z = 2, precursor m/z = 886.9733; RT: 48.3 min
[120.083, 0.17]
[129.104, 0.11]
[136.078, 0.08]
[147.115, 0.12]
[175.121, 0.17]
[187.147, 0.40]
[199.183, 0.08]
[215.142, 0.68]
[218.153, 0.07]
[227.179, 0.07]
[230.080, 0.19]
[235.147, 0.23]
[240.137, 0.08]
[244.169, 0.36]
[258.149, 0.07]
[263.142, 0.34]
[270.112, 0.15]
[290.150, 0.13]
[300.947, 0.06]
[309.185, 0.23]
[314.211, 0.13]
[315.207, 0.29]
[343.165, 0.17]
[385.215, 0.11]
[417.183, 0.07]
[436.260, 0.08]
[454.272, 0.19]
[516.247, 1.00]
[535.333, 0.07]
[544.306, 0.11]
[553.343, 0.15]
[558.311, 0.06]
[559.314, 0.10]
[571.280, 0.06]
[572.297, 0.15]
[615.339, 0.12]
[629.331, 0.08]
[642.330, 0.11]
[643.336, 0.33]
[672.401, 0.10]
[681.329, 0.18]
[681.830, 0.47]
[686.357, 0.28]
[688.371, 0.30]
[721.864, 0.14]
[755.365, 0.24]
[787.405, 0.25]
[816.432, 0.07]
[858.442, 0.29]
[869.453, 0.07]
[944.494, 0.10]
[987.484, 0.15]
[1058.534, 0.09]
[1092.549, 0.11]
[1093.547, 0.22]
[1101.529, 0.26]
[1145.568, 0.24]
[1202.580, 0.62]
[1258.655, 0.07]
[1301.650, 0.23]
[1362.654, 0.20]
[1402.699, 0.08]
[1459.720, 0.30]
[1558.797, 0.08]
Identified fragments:
175.121 y1
290.150 y2
516.247 y4
629.331 y5
686.357 y6
787.405 y7
858.442 y8
987.484 y9
1101.529 y10
1202.580 y11
1301.650 y12
1402.699 y13
1459.720 y14
1558.797 y15
215.142 b2
314.211 b3
672.401 b7
454.272 b5-H2O
553.343 b6-H2O
187.147 a2
240.137 int VGT-H2O
258.149 int VGT
Plausible peptides: {"TLVGTVTNEATGLPEDR": "90%"}
Intensity explained: 46%; Backbone bonds with an ion: 14 of 16; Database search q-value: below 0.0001; Observed mass: 1771.932 Da

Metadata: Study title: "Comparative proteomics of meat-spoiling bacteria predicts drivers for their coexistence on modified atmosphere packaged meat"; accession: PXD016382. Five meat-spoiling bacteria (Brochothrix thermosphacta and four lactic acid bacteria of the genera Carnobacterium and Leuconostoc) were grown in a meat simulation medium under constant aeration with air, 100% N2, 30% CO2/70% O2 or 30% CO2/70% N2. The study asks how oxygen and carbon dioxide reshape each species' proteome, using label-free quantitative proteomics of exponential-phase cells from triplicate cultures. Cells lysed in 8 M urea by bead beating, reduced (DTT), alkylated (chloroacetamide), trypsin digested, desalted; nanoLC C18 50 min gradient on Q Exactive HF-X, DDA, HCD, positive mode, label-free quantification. Recorded for this sample: material: bacterial cells; medium: meat simulation medium; time: exponential growth phase. Protease: trypsin. Spectra were acquired by HCD fragmentation; the instrument was Q Exactive HF-X.